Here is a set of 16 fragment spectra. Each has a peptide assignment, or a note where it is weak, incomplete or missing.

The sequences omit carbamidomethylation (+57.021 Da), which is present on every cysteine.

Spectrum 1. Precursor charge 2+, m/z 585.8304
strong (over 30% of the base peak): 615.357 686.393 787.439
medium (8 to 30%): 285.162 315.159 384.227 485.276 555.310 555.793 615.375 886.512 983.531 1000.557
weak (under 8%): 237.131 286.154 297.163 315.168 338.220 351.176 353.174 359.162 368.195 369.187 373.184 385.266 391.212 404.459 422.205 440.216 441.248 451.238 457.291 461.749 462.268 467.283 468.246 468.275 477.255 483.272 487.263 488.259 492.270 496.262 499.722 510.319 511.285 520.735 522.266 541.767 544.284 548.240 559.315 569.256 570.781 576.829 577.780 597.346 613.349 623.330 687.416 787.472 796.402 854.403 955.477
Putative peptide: AVNVTAPGGGSLK (confidence 90%)
Modified residues: none | Calculated monoisotopic mass: 1169.6404 Da | Intensity explained: 57% | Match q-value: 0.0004 | Measured neutral mass: 1169.646 Da
Ions assigned: 285.16 [b3], 315.17 [int(NVT)], 384.23 [b4], 468.25 [b5-NH3], 485.28 [b5], 492.27 [y11-NH3++], 576.83 [parent-H2O++], 597.35 [y7-H2O], 615.36 [y7], 686.39 [y8], 787.44 [y9], 886.51 [y10], 983.53 [y11-NH3], 1000.56 [y11]

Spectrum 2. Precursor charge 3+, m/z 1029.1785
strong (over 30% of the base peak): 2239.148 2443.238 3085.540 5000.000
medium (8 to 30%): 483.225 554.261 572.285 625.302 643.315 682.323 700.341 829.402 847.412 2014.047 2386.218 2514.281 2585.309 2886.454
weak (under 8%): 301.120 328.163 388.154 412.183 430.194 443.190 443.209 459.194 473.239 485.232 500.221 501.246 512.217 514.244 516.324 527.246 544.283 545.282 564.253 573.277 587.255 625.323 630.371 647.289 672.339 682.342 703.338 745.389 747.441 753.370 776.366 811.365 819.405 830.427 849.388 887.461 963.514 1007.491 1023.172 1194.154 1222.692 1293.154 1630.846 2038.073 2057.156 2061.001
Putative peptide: SIDGGAAAGFPESPEAAAEAGLVSGKDNIIDR (confidence 90%)
Modified residues: none | Calculated monoisotopic mass: 3084.5000 Da | Intensity explained: 71% | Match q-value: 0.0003 | Measured neutral mass: 3084.514 Da
Ions assigned: 301.12 [int(DGGA)], 412.18 [b5-H2O], 430.19 [b5], 473.24 [a6], 483.23 [b6-H2O], 501.25 [b6], 516.32 [y4], 544.28 [a7], 554.26 [b7-H2O], 572.29 [b7], 625.30 [b8-H2O], 630.37 [y5], 643.32 [b8], 672.34 [a9], 682.32 [b9-H2O], 700.34 [b9], 745.39 [y6], 819.41 [a10], 829.40 [b10-H2O], 847.41 [b10], 963.51 [y19++], 1023.17 [parent-H2O+++], 1293.15 [y26++], 2239.15 [y22], 2386.22 [y23], 2443.24 [y24], 2514.28 [y25], 2585.31 [y26], 3085.54 [parent]

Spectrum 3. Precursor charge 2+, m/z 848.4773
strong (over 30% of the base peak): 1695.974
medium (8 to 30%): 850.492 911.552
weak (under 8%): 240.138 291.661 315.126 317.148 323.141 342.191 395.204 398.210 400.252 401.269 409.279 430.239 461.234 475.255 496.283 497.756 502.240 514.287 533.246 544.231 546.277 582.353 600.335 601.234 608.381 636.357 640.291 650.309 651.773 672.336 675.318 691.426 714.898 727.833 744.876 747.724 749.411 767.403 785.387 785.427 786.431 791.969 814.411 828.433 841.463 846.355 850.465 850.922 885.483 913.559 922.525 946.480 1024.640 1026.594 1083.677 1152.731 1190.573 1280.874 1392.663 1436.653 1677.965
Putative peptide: NAETQKIPLMAVVGPK (confidence 90%)
Modified residues: none | Calculated monoisotopic mass: 1694.9389 Da | Intensity explained: 49% | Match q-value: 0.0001 | Measured neutral mass: 1694.940 Da
Ions assigned: 315.13 [b3], 400.25 [y4], 544.23 [b5], 672.34 [b6], 691.43 [y13++], 767.40 [b7-H2O], 785.43 [b7], 911.55 [y9], 1024.64 [y10], 1152.73 [y11], 1695.97 [parent]

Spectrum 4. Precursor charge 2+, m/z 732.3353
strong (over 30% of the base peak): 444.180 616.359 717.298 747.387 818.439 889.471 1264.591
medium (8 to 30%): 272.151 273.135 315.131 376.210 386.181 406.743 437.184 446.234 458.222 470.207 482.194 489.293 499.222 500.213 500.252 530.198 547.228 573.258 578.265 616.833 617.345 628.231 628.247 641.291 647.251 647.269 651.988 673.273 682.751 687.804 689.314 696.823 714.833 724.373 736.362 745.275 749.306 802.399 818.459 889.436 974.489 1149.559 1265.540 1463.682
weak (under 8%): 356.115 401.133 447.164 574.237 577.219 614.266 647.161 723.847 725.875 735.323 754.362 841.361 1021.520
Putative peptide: AQDEMAAMQLEAR (confidence 99%)
Modified residues: none | Calculated monoisotopic mass: 1462.6544 Da | Intensity explained: 48% | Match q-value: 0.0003 | Measured neutral mass: 1462.656 Da
Ions assigned: 315.13 [b3], 444.18 [b4], 447.16 [int(DEMA)], 616.36 [y5], 628.25 [b6-H2O], 696.82 [y12++], 717.30 [b7], 747.39 [y6], 818.44 [y7], 889.47 [y8], 1149.56 [y10], 1264.59 [y11], 1463.68 [parent]

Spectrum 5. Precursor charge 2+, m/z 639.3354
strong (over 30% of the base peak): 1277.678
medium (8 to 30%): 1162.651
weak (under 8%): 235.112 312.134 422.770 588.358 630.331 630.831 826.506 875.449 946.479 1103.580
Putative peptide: DFGDRVISVNR (confidence 60%)
Measured neutral mass: 1276.656 Da
Ions assigned: 235.11 [a2], 588.36 [y5], 630.33 [parent-H2O++], 630.83 [parent-NH3++], 826.51 [y7-NH3], 1162.65 [y10]

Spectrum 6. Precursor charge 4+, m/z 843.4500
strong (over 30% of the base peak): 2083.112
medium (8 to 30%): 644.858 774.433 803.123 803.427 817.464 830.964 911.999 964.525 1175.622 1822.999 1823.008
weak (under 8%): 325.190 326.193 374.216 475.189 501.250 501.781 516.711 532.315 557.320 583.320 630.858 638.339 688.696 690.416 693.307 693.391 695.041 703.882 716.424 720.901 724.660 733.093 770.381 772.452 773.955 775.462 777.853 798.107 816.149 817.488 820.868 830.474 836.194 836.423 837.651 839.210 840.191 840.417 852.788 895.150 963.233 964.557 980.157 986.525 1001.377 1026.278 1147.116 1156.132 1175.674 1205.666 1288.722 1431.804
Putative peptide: KFELGLEFPNLPYYIDGDVKLTQSMAIIR (confidence 60%)
Measured neutral mass: 3369.771 Da
Ions assigned: 325.19 [int(PNL)], 557.32 [b5-H2O], 644.86 [b11++], 693.39 [b12++], 695.04 [y18+++], 830.47 [y15++], 912.00 [y16++], 964.53 [b8], 1147.12 [y20-NH3++], 1175.62 [b10], 1431.80 [y13], 1823.00 [y16], 2083.11 [y18]

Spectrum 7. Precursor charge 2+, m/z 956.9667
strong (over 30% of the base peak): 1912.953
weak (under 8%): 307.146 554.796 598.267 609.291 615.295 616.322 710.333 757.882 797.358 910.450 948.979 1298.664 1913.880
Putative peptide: ACGVNIPYKISTSTNCK (confidence 60%)
Measured neutral mass: 1911.919 Da
Ions assigned: 307.15 [y2], 598.27 [b6-NH3], 615.30 [b6], 797.36 [y7], 1298.66 [y11]

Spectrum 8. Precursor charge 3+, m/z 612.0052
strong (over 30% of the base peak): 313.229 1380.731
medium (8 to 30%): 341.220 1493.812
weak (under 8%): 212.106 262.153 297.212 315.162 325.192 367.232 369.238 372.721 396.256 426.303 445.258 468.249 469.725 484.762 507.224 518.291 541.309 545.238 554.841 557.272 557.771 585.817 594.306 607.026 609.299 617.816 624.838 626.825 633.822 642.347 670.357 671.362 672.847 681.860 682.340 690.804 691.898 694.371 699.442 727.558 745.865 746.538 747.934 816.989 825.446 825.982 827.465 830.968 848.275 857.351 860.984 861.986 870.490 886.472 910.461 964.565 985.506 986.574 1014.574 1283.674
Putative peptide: LAGVIPNLADTVEKEHK (confidence 99%)
Modified residues: none | Calculated monoisotopic mass: 1832.9996 Da | Intensity explained: 61% | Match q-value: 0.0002 | Measured neutral mass: 1832.994 Da
Ions assigned: 212.11 [int(PN)], 262.15 [y4-H2O++], 313.23 [a4], 325.19 [int(IPN)], 341.22 [b4], 541.31 [y4], 633.82 [y11-NH3++], 642.35 [y11++], 670.36 [y5], 681.86 [y12-H2O++], 825.45 [y15++], 860.98 [y16++], 870.49 [y7], 964.57 [b10], 985.51 [y8], 1283.67 [y11], 1380.73 [y12], 1493.81 [y13]

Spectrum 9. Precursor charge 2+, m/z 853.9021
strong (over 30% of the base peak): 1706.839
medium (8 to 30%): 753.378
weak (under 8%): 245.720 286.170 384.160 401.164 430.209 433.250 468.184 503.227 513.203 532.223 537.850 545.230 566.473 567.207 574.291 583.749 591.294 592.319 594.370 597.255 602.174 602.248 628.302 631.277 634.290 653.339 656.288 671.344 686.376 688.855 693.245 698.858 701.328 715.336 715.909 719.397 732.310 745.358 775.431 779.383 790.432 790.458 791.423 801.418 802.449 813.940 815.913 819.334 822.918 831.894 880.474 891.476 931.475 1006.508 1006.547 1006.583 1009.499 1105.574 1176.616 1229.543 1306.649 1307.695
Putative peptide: SNEAEAVDTAKEWTR (confidence 99%)
Modified residues: none | Calculated monoisotopic mass: 1705.7907 Da | Intensity explained: 19% | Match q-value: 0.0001 | Measured neutral mass: 1705.790 Da
Ions assigned: 384.16 [b4-H2O], 513.20 [b5-H2O], 591.29 [y4], 602.25 [b6], 653.34 [y11++], 688.86 [y12++], 701.33 [b7], 719.40 [y5], 753.38 [y13++], 790.43 [y6], 891.48 [y7], 1006.51 [y8], 1105.57 [y9], 1176.62 [y10]

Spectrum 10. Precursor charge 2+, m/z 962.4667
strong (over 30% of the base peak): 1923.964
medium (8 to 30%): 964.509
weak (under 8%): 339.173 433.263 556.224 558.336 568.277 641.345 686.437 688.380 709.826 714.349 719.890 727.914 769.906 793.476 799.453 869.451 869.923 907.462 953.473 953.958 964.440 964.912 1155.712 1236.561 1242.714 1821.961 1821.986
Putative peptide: ADAEKAQLYMDGAQIDGK (confidence 60%)
Measured neutral mass: 1922.919 Da
Ions assigned: 568.28 [b6-H2O], 714.35 [b7], 953.47 [parent-H2O++], 953.96 [parent-NH3++], 1236.56 [b11]

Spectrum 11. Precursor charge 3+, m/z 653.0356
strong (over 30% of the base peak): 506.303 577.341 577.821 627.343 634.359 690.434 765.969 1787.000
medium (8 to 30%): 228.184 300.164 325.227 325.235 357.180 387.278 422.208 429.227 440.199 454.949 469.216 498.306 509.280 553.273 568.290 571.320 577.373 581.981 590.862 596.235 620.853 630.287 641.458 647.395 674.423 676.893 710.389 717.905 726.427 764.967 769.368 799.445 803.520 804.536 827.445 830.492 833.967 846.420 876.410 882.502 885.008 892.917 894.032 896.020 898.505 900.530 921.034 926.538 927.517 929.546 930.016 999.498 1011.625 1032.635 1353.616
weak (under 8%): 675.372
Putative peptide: VAEEKLGAQLDILAPVKY (confidence 90%)
Modified residues: none | Calculated monoisotopic mass: 1956.0932 Da | Intensity explained: 26% | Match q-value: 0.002 | Measured neutral mass: 1956.085 Da
Ions assigned: 325.23 [int(PVK)], 357.18 [int(QLD)], 506.30 [y4], 577.34 [y5], 634.36 [b12++], 717.91 [b14-NH3++], 764.97 [y14++], 885.01 [y16-H2O++], 900.53 [y8-H2O], 1787.00 [y16]

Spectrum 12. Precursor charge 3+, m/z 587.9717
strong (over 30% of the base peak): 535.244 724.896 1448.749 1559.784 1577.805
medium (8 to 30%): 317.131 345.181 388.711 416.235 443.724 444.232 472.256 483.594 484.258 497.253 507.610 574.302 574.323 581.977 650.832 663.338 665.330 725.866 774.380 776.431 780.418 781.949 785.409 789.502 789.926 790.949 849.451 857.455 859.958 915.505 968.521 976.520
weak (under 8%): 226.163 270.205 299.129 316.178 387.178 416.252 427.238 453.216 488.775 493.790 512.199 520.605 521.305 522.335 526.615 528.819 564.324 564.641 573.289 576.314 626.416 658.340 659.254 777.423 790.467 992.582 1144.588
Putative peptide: AIEGTKWEALKPCMK (confidence 90%)
Modified residues: only the fixed ones | Calculated monoisotopic mass: 1760.8953 Da | Intensity explained: 50% | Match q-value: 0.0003 | Measured neutral mass: 1760.893 Da
Ions assigned: 388.71 [y6++], 416.24 [int(TKW)], 444.23 [int(KWE)], 483.59 [y12+++], 535.24 [y4], 573.29 [y9-NH3++], 581.98 [parent-H2O+++], 663.34 [y5], 724.90 [y12++], 776.43 [y6], 976.52 [y8], 1144.59 [y9-H2O], 1448.75 [y12], 1559.78 [y13-H2O], 1577.81 [y13]

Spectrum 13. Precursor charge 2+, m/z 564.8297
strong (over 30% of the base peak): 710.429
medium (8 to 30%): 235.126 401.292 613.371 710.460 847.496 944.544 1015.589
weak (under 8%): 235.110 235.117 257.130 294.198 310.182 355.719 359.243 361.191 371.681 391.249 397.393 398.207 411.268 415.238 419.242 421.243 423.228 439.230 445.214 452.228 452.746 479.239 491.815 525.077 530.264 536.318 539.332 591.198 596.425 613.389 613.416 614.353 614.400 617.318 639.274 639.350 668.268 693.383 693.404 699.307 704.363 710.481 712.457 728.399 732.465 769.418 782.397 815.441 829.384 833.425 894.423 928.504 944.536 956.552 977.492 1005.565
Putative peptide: LAPHPPDLIR (confidence 90%)
Modified residues: none | Calculated monoisotopic mass: 1127.6451 Da | Intensity explained: 50% | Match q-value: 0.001 | Measured neutral mass: 1127.645 Da
Ions assigned: 355.72 [y6++], 391.25 [a4], 401.29 [y3], 415.24 [y7-H2O++], 419.24 [b4], 421.24 [b8++], 423.23 [int(PPDL)], 613.37 [y5], 693.38 [y6-NH3], 710.43 [y6], 847.50 [y7], 944.54 [y8], 1015.59 [y9]

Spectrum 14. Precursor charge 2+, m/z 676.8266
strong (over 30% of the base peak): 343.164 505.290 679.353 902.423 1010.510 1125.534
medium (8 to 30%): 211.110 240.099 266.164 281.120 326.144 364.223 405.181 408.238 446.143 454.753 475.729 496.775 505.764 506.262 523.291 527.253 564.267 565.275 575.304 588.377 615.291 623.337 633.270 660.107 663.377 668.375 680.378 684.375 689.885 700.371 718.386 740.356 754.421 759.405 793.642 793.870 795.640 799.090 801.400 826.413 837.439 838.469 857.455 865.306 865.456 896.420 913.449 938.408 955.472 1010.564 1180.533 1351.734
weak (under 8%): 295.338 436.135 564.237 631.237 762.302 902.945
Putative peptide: NLDPSFSSPNFK (confidence 90%)
Modified residues: none | Calculated monoisotopic mass: 1351.6408 Da | Intensity explained: 43% | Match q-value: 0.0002 | Measured neutral mass: 1351.639 Da
Ions assigned: 211.11 [b2-NH3], 326.14 [b3-NH3], 343.16 [b3], 505.29 [y4], 505.76 [y9++], 527.25 [b5], 679.35 [y6], 826.41 [y7], 896.42 [y8-NH3], 913.45 [y8], 1010.51 [y9], 1125.53 [y10]

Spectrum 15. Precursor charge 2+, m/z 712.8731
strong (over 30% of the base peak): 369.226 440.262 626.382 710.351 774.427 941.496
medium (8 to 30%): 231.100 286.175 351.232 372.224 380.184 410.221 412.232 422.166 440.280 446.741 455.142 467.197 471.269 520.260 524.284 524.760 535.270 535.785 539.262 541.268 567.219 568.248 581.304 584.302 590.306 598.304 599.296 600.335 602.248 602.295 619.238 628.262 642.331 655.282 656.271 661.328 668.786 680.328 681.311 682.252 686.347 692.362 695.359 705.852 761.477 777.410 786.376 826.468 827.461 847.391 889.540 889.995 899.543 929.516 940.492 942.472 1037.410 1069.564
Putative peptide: ELLQDEASVAPPR (confidence 90%)
Modified residues: none | Calculated monoisotopic mass: 1423.7307 Da | Intensity explained: 14% | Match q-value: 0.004 | Measured neutral mass: 1423.732 Da
Ions assigned: 369.23 [y3], 440.26 [y4], 535.27 [y10++], 581.30 [b5-H2O], 599.30 [b5]

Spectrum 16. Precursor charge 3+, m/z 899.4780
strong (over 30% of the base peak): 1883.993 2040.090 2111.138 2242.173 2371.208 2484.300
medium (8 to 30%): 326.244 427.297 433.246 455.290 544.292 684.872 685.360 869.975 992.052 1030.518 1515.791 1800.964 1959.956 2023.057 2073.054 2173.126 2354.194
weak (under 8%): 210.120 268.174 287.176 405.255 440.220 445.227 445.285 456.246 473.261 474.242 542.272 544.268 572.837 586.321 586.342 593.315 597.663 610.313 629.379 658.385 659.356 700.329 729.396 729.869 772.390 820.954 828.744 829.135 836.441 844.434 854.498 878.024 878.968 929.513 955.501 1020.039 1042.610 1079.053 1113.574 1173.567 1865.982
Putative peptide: IVLEMAGVENALGKQLGSNNALNNAR (confidence 90%)
Modified residues: none | Calculated monoisotopic mass: 2695.4075 Da | Intensity explained: 58% | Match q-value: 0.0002 | Measured neutral mass: 2695.412 Da
Ions assigned: 326.24 [b3], 427.30 [a4], 455.29 [b4], 474.24 [y4], 586.32 [b5], 820.95 [y16++], 955.50 [y9-H2O], 992.05 [y19++], 1020.04 [b20++], 1030.52 [y10], 1865.98 [y18-H2O], 1883.99 [y18], 2023.06 [y20-NH3], 2040.09 [y20], 2111.14 [y21], 2242.17 [y22], 2354.19 [y23-NH3], 2371.21 [y23], 2484.30 [y24]

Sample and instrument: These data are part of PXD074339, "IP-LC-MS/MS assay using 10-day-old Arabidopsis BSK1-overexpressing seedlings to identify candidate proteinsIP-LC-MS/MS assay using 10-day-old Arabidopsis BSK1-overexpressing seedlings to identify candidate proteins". In terms of species, the sample is from Arabidopsis thaliana. The study seeks proteins that interact with the kinase BSK1 in Arabidopsis. The sample: material: seedlings; time: 10 days; extract: anti-GFP immunoprecipitation. Digested with trypsin. These are CID spectra acquired on timsTOF Pro.